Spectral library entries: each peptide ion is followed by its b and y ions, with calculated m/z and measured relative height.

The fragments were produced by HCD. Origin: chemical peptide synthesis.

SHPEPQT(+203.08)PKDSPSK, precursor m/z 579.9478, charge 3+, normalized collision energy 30
147.113	2	y1
225.098	100	b2
226.100	7	b4++
234.145	1	y2
322.151	1	b3
331.198	3	y3
379.706	1	y7++
418.230	8	y4
451.194	8	b4
533.257	1	y5
644.325	6	y10++
676.305	1	b6
757.373	7	y12++
758.404	10	y7
1287.643	1	y10

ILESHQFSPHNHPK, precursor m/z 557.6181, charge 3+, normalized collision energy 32
147.113	14	y1
227.175	47	b2
244.166	98	y2
316.667	6	y5++
356.218	4	b3
365.193	19	y6++
381.224	16	y3
408.709	4	y7++
471.738	1	b8++
495.267	16	y4
520.264	28	b9++
546.273	9	y9++
580.309	3	b5
588.793	5	b10++
614.802	46	y10++
632.326	15	y5
645.815	7	b11++
658.318	58	y11++
708.367	7	b6
714.344	52	b12++
722.839	100	y12++
729.379	50	y6
779.381	89	y13++
816.411	30	y7
855.436	3	b7
942.468	6	b8
963.480	34	y8
1091.538	17	y9
1176.580	1	b10
1290.623	3	b11
1315.629	5	y11

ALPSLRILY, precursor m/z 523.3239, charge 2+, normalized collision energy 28
182.081	3	y1
185.128	6	b2
295.165	1	y2
431.263	100	y7++
677.434	3	y5
751.482	1	b7
764.466	7	y6
861.519	29	y7
864.567	1	b8

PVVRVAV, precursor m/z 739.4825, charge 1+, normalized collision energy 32
197.128	55	b2
288.192	6	y3
296.197	30	b3
444.293	15	y4
452.298	100	b4
543.361	20	y5
551.366	21	b5
622.404	30	b6

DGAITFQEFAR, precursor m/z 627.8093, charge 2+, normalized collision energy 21
173.056	10	b2
175.119	4	y1
244.093	80	b3
246.156	6	y2
357.177	33	b4
393.224	6	y3
399.201	2	y6++
449.725	4	y7++
458.225	15	b5
506.267	25	y8++
522.267	10	y4
541.785	4	y9++
605.293	4	b6
650.326	20	y5
733.352	2	b7
797.394	35	y6
862.394	2	b8
898.442	100	y7
1009.463	1	b9
1011.526	16	y8

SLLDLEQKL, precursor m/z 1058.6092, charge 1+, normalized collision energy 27
201.123	24	b2
260.197	38	y2
388.255	62	y3
429.234	100	b4
517.298	56	y4
542.318	80	b5
630.382	41	y5
671.361	71	b6
799.420	50	b7
858.493	35	y7

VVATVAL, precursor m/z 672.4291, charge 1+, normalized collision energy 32
199.144	87	b2
203.139	22	y2
270.181	59	b3
371.229	100	b4
470.297	17	b5

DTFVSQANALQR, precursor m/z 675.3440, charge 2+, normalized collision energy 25
175.119	5	y1
217.082	5	b2
303.178	6	y2
364.150	29	b3
400.722	1	y7++
416.262	6	y3
444.238	2	y8++
463.219	14	b4
487.299	6	y4
493.773	2	y9++
550.251	4	b5
567.307	7	y10++
601.342	16	y5
672.379	25	y6
678.309	1	b6
749.346	4	b7
800.437	21	y7
887.469	100	y8
934.427	2	b9
986.538	25	y9
1133.606	4	y10

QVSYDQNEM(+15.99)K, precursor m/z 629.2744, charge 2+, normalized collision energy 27
147.113	11	y1
228.134	37	b2
294.148	17	y2
315.166	7	b3
423.191	7	y3
472.195	17	y7++
515.711	22	y8++
537.234	17	y4
593.257	2	b5
665.292	26	y5
780.319	65	y6
943.383	22	y7
1030.415	100	y8
1129.483	4	y9

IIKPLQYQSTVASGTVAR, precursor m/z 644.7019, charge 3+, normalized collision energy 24
175.119	3	y1
227.175	12	b2
246.156	2	y2
331.185	2	y7++
345.224	3	y3
347.237	1	b6++
355.270	3	b3
380.719	4	y8++
428.768	3	b7++
431.243	2	y9++
446.272	4	y4
492.797	10	b8++
503.294	29	y5
536.313	3	b9++
538.788	2	y11++
565.407	2	b5
586.837	4	b10++
590.326	56	y6
620.320	2	y12++
636.372	2	b11++
661.363	100	y7
671.890	3	b12++
693.466	11	b6
715.406	2	b13++
760.431	27	y8
789.418	12	y15++
853.465	24	y16++
856.529	5	b7
861.479	14	y9
910.007	3	y17++
948.511	23	y10
984.588	4	b8
1071.620	3	b9
1076.569	3	y11
1172.667	4	b10
1271.736	2	b11

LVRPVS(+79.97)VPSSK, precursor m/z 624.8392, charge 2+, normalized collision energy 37
147.113	55	y1
213.160	10	b2
234.145	74	y2
321.177	21	y3
369.261	50	b3
418.230	100	y4
517.298	8	y5
565.382	17	b5

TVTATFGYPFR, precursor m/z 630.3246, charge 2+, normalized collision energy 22
175.119	2	y1
201.123	56	b2
302.171	17	b3
322.187	2	y2
373.208	8	b4
419.240	32	y3
444.224	7	y7++
474.256	9	b5
530.267	23	y9++
579.801	2	y10++
582.303	14	y4
621.324	57	b6
639.325	55	y5
678.346	2	b7
786.393	45	y6
841.409	3	b8
887.441	47	y7
958.478	26	y8
1059.526	100	y9

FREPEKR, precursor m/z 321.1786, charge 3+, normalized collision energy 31
175.119	73	y1
217.113	14	b3++
265.158	47	y4++
265.640	3	b4++
303.214	100	y2
304.177	65	b2
407.730	31	y6++
432.257	60	y3
433.219	87	b3
529.309	16	y4
530.272	7	b4
658.352	3	y5
659.315	5	b5

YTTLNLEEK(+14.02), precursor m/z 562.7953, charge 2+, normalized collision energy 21
161.128	3	y1
265.118	53	b2
290.171	8	y2
366.166	4	b3
419.214	5	y3
430.740	13	y7++
479.250	3	b4
481.264	5	y8++
532.298	7	y4
593.293	2	b5
646.341	27	y5
759.425	19	y6
835.420	1	b7
860.472	100	y7
961.520	19	y8